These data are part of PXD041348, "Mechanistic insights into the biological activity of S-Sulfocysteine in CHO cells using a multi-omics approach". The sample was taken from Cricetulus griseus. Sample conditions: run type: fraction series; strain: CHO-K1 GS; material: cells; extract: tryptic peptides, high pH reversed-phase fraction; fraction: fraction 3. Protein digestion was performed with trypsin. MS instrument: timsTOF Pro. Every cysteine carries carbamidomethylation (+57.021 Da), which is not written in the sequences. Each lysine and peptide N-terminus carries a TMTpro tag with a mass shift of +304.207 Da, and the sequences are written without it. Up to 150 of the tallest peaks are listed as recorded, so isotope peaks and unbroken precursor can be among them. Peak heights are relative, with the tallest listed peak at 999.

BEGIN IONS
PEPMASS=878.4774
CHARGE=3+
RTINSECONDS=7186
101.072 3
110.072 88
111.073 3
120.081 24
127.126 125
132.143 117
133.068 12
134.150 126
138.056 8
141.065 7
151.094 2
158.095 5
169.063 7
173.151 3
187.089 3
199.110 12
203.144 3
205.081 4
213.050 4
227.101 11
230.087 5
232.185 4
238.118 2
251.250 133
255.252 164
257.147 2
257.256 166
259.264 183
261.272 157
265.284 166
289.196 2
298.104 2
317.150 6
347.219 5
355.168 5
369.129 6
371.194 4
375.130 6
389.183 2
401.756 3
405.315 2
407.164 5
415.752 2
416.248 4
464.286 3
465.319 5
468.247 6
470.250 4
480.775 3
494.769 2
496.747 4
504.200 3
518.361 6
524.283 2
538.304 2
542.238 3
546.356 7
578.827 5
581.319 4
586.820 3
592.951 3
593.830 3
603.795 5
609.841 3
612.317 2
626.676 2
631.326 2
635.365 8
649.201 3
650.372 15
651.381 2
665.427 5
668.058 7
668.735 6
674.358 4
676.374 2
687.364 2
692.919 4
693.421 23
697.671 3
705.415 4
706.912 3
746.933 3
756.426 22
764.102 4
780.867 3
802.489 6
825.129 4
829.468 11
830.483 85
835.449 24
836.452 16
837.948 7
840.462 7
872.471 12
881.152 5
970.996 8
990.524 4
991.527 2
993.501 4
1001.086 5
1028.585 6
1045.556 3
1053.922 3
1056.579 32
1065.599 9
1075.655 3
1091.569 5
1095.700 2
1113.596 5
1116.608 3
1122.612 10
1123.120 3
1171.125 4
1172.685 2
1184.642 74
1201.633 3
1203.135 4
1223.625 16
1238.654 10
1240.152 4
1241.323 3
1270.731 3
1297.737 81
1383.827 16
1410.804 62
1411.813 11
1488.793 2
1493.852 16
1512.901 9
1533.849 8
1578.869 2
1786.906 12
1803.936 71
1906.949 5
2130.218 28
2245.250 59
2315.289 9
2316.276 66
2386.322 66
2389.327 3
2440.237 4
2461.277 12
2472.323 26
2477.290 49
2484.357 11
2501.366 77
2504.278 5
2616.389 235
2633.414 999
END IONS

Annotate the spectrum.
y4 (389.18); y5 (504.20); y9 (1223.63); y9^2 (612.32); y14 (1803.94); y15^2 (971.00); b2 (546.36); b3 (693.42); b4 (830.48); b4^2 (415.75); b6 (1056.58); b7 (1184.64); b8 (1297.74); b9 (1410.80); b10^2 (756.43); b12^2 (1001.09); b13 (2130.22); b13^2 (1065.60); b14 (2245.25); b15 (2316.28); b17 (2501.37); y9-17^2 (603.80); y14-17 (1786.91); b10-18 (1493.85); b17-17 (2484.36); a2 (518.36); a3 (665.43); a4 (802.49); a6 (1028.59); prec-18^3 (872.47); prec (2633.41); EQL internal (371.19); PEQL internal (468.25); imm Q (101.07); imm H (110.07); imm F (120.08); tag reporter (127.13); tag reporter (132.14); tag reporter (134.15); b9+i (1411.81)

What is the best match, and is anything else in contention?
  QLFHPEQLITGKEDAANN | 99%

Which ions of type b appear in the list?
b2, b3, b4, b6, b7, b8, b9, b10, b12, b13, b14, b15 and b17.

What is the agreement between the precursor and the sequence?
Calculation gives m/z 878.4775, hence an error of -0.1 ppm.

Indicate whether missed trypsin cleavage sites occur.
Number missed: 1, directly after K12.